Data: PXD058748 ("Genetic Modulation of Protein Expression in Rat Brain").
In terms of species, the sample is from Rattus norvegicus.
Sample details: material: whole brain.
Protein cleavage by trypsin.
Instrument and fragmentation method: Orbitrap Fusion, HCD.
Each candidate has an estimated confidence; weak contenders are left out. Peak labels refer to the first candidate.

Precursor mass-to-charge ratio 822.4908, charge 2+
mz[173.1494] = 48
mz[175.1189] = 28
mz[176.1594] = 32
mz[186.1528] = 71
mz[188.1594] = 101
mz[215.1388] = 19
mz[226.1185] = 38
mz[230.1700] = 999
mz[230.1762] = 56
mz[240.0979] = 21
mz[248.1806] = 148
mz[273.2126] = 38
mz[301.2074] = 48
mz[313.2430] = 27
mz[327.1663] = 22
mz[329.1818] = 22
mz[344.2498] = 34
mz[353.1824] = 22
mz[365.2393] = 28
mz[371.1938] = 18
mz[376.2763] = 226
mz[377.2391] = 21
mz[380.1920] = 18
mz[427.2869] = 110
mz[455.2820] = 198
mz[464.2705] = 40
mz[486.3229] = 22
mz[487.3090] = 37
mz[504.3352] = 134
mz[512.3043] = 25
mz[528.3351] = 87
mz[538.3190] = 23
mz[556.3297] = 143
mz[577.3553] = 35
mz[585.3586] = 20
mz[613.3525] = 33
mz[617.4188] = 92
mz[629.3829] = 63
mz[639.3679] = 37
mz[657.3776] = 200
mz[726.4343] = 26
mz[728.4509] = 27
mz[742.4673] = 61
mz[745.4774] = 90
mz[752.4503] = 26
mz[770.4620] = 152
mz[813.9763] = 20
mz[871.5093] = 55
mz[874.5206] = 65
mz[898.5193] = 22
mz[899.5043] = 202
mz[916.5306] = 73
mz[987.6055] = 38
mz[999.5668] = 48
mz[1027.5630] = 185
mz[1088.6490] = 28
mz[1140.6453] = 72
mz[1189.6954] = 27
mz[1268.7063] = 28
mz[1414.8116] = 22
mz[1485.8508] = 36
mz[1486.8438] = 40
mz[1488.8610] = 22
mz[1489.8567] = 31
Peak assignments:
376.28: y1 +K[+229.1629]
504.34: y2 +Q
617.42: y3 +L
745.48: y4 +Q
874.52: y5 +E
987.61: y6 +L
1088.65: y7 +T
1189.70: y8 +T
455.28: b2 +[+229.1629]-PQ
556.33: b3 +T
657.38: b4 +T
770.46: b5 +L
899.50: b6 +E
1027.56: b7 +Q
1140.65: b8 +L
1268.71: b9 +Q
486.32: y2-H2O
487.31: y2-NH3
728.45: y4-NH3
538.32: b3-H2O
639.37: b4-H2O
752.45: b5-H2O
427.29: a2
528.34: a3
629.38: a4
742.47: a5
871.51: a6
999.57: a7
813.98: parent-NH3^2+
215.14: TL internal
353.18: LEQ-H2O internal
371.19: LEQ internal
230.17: intact tag
First choice: [+229.1629]-PQTTLEQLQK[+229.1629] - high, 90%
PTMs: a TMT 6/10/11-plex tag on the N-terminus and a TMT 6/10/11-plex tag on K10
Elemental formula: C67[13C]8H128N16[15N]2O22
Share of listed intensity explained: 74%
Residues the ladder does not order: P1-Q2